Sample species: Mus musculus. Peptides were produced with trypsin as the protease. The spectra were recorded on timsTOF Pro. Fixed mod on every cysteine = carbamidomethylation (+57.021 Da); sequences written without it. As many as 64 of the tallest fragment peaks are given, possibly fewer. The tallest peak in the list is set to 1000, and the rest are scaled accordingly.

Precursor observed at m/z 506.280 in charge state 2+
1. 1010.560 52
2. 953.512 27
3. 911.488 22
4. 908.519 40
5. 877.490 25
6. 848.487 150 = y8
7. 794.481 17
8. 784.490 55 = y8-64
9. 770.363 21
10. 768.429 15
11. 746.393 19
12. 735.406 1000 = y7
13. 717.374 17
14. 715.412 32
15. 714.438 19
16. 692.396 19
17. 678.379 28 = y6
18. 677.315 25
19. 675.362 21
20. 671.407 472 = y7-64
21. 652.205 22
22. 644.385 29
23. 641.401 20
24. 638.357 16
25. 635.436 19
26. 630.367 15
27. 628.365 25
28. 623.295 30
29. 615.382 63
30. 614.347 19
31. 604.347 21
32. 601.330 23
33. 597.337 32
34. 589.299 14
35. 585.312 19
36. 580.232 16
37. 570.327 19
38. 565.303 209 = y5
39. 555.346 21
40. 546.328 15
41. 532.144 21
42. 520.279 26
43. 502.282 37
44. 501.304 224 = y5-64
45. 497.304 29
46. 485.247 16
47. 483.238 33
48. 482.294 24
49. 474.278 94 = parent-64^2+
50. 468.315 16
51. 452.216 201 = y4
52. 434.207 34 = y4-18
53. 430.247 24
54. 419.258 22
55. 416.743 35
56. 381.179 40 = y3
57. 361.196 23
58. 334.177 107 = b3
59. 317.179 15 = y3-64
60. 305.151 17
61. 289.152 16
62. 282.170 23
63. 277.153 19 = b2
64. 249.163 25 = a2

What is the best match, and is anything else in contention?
{"YLGLLAM(+15.99)SK": 0.99}

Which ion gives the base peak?
The peak at m/z 735.406 belongs to y7, i.e. the last 7 residues (GLLAMSK), charge 1+.